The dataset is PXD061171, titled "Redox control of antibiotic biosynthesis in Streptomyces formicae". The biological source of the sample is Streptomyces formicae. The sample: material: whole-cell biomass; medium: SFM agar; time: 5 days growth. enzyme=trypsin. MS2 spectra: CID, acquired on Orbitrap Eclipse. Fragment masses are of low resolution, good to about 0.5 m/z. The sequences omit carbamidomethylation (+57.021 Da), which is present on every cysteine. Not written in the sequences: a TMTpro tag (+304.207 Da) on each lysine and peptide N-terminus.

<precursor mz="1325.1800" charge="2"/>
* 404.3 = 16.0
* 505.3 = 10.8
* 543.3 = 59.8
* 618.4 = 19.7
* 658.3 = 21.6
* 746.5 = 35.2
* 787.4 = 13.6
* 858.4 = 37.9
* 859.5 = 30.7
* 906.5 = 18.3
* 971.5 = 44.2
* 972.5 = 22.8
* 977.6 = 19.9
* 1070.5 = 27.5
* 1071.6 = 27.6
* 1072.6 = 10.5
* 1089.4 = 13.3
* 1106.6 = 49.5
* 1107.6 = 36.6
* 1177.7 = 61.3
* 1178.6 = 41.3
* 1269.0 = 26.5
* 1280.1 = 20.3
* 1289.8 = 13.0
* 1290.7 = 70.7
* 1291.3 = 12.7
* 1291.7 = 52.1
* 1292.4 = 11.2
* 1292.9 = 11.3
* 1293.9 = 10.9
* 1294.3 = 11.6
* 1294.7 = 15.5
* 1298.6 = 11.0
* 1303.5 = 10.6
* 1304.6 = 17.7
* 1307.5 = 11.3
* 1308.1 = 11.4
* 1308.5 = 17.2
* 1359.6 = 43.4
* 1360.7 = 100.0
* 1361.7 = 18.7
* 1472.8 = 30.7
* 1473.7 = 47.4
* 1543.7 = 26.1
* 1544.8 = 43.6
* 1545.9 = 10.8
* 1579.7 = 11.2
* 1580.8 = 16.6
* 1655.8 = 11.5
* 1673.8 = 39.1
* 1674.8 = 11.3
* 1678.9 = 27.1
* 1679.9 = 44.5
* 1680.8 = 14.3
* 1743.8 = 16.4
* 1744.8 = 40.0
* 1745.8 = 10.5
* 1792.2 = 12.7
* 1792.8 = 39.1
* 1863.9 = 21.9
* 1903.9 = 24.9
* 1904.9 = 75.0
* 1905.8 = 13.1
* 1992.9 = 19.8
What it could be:
- VTLQCAEAICEVIAEDTGLPR, probability 99%
PTMs: only the fixed ones | Calculated mass: 2648.3474 Da | Error: -0.7 ppm | Intensity explained: 46% | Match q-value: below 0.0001 | From protein: Transcriptional regulator, TetR family (KY5_5278c, A0A291QFK6) | Organism: Streptomyces formicae | Stretches of unproven order: C10-E11, T17-R21
Assigned peaks:
* 404.3 = 16.0 b1
* 505.3 = 10.8 b2
* 543.3 = 59.8 y5
* 618.4 = 19.7 b3
* 658.3 = 21.6 y6
* 746.5 = 35.2 b4
* 787.4 = 13.6 y7
* 858.4 = 37.9 y8
* 859.5 = 30.7 unknown
* 906.5 = 18.3 b5
* 971.5 = 44.2 y9
* 972.5 = 22.8 y9 iso1
* 977.6 = 19.9 b6
* 1070.5 = 27.5 y10
* 1071.6 = 27.6 unknown
* 1072.6 = 10.5 unknown
* 1089.4 = 13.3 unknown
* 1106.6 = 49.5 b7
* 1107.6 = 36.6 b7 iso1
* 1177.7 = 61.3 b8
* 1178.6 = 41.3 b8 iso1
* 1269.0 = 26.5 unknown
* 1280.1 = 20.3 unknown
* 1289.8 = 13.0 unknown
* 1290.7 = 70.7 b9
* 1291.3 = 12.7 unknown
* 1291.7 = 52.1 unknown
* 1292.4 = 11.2 unknown
* 1292.9 = 11.3 unknown
* 1293.9 = 10.9 unknown
* 1294.3 = 11.6 unknown
* 1294.7 = 15.5 unknown
* 1298.6 = 11.0 unknown
* 1303.5 = 10.6 unknown
* 1304.6 = 17.7 unknown
* 1307.5 = 11.3 unknown
* 1308.1 = 11.4 unknown
* 1308.5 = 17.2 unknown
* 1359.6 = 43.4 y12
* 1360.7 = 100.0 unknown
* 1361.7 = 18.7 unknown
* 1472.8 = 30.7 y13
* 1473.7 = 47.4 unknown
* 1543.7 = 26.1 y14
* 1544.8 = 43.6 unknown
* 1545.9 = 10.8 unknown
* 1579.7 = 11.2 b11
* 1580.8 = 16.6 unknown
* 1655.8 = 11.5 y15-NH3
* 1673.8 = 39.1 unknown
* 1674.8 = 11.3 unknown
* 1678.9 = 27.1 b12
* 1679.9 = 44.5 unknown
* 1680.8 = 14.3 unknown
* 1743.8 = 16.4 y16
* 1744.8 = 40.0 unknown
* 1745.8 = 10.5 unknown
* 1792.2 = 12.7 unknown
* 1792.8 = 39.1 unknown
* 1863.9 = 21.9 unknown
* 1903.9 = 24.9 y17
* 1904.9 = 75.0 unknown
* 1905.8 = 13.1 unknown
* 1992.9 = 19.8 unknown